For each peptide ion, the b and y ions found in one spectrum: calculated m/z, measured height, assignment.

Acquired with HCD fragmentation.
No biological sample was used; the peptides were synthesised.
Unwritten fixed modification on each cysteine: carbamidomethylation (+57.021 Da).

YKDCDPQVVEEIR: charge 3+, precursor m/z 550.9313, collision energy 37
175.119 240 y1
288.203 500 y2
292.166 120 b2
323.182 20 y5^2
341.629 70 b5^2
390.155 70 b6^2
407.193 60 b3
417.246 250 y3
454.184 50 b7^2
485.272 20 y8^2
503.719 20 b8^2
546.288 679 y4
567.223 80 b4
645.357 999 y5
682.250 539 b5
744.425 529 y6
779.303 30 b6
872.484 50 y7
907.361 220 b7
969.536 30 y8
1006.430 50 b8

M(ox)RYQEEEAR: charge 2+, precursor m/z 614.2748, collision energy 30
175.119 250 y1
246.156 999 y2
375.199 125 y3
504.241 125 y4
924.406 125 y7
982.393 375 b7

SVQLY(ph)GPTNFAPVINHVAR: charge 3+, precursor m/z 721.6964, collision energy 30
175.119 40 y1
187.108 120 b2
315.166 270 b3
345.224 30 y3
355.209 30 y6^2
428.250 20 b4
453.269 300 y8^2
482.283 40 y4
488.788 60 y9^2
596.326 130 y5
671.280 30 b5
709.410 120 y6
718.394 70 y13^2
746.905 190 y14^2
808.479 40 y7
868.419 100 y15^2
905.532 999 y8
924.961 90 y16^2
976.569 230 y9
1123.637 110 y10
1237.680 30 y11

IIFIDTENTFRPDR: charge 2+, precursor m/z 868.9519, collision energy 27
175.119 400 y1
568.278 999 y9^2
755.868 200 y12^2
1562.785 400 b13

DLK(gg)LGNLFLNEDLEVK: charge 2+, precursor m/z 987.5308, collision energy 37
147.113 200 y1
229.118 140 b2
246.181 310 y2
375.224 120 y3
471.256 999 b3
488.308 250 y4
584.340 160 b4
603.335 230 y5
641.362 70 b5
686.367 20 b11^2
732.377 230 y6
755.405 70 b6
846.420 330 y7
868.489 40 b7
959.504 290 y8
1106.573 290 y9
1219.657 110 y10
1333.700 60 y11
1390.721 270 y12
1486.754 20 b12
1503.805 140 y13

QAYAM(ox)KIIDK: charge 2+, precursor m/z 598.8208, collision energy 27
147.113 659 y1
200.103 619 b2
262.140 999 y2
363.166 310 b3
375.224 470 y3
382.223 50 y6^2
417.741 170 y7^2
434.203 40 b4
488.308 220 y4
499.273 599 y8^2
525.768 140 b9^2
534.792 380 y9^2
616.403 270 y5
709.334 40 b6
763.438 230 y6
822.418 120 b7
834.475 490 y7
935.502 160 b8
997.539 849 y8
1050.529 160 b9
1068.576 140 y9

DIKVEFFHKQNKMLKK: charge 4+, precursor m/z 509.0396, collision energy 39
147.113 999 y1
229.118 290 b2
275.208 529 y2
357.213 120 b3
388.292 260 y3
456.282 100 b4
519.332 190 y4
577.845 80 y9^2
585.324 160 b5
651.379 70 y10^2
724.913 130 y11^2
732.393 60 b6
789.435 190 y12^2
889.529 90 y7

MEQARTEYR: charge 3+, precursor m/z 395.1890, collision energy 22
261.090 70 b2
338.182 60 y2
362.690 10 y5^2
398.209 90 y6^2
462.238 589 y7^2
526.760 999 y8^2

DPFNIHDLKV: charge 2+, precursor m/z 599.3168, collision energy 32
118.086 60 y1
213.087 410 b2
246.181 460 y2
359.265 340 y3
360.155 200 b3
474.198 490 b4
474.292 220 y4
493.277 160 y8^2
540.777 120 b9^2
541.803 999 y9^2
587.282 200 b5
611.351 579 y5
838.478 579 y7
839.368 370 b7
952.452 360 b8
985.547 450 y8

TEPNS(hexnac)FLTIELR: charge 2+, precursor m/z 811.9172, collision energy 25
175.119 60 y1
231.098 609 b2
288.203 190 y2
417.246 210 y3
530.330 130 y4
631.377 350 y5
696.872 999 y10^2
744.461 280 y6
891.530 220 y7
1181.641 40 y8
1392.737 260 y10

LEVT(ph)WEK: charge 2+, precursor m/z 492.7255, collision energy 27
147.113 120 y1
243.134 999 b2
276.155 50 y2
342.202 60 b3
371.662 30 y5^2
462.235 130 y3
742.317 579 y5
871.360 579 y6

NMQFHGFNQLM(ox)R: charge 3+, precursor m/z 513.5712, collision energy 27
175.119 164 y1
218.123 45 y3^2
246.091 224 b2
322.154 313 y2
339.174 60 y5^2
374.149 119 b3
435.238 462 y3
488.708 45 b8^2
509.748 716 y8^2
552.738 30 b9^2
563.297 239 y4
583.282 790 y9^2
647.311 999 y10^2
677.340 313 y5
712.832 611 y11^2
715.298 45 b6
824.408 104 y6
862.366 60 b7
881.430 522 y7
976.409 30 b8
1018.489 149 y8